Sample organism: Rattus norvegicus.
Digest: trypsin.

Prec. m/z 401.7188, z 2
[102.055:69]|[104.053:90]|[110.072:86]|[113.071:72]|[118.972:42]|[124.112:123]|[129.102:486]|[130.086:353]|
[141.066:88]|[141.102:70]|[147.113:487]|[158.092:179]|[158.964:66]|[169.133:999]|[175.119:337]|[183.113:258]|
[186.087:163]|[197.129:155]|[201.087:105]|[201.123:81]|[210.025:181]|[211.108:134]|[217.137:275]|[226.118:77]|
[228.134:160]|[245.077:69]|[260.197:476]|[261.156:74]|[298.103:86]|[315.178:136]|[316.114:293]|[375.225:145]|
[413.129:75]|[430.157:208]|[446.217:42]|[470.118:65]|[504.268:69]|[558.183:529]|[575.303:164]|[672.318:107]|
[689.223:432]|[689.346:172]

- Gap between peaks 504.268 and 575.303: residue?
  For a gap of 71.035, the match is alanine (A), with residue mass 71.037.

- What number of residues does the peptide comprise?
  7 residues in total.

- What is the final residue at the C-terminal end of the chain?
  It is lysine (K).

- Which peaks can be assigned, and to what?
  147.113 y1 +K, 260.197 y2 +I, 375.225 y3 +D, 504.268 y4 +E, 575.303 y5 +A, 689.346 y6 +N, 228.134 b2 +LN, 129.102 y1-H2O, 130.086 y1-NH3, 672.318 y6-NH3, 211.108 b2-NH3, 298.103 int(AED-H2O), 316.114 int(AED), 430.157 int(NAED), 102.055 E immonium

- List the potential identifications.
  LNAEDIK
ID confidence: confident, 99%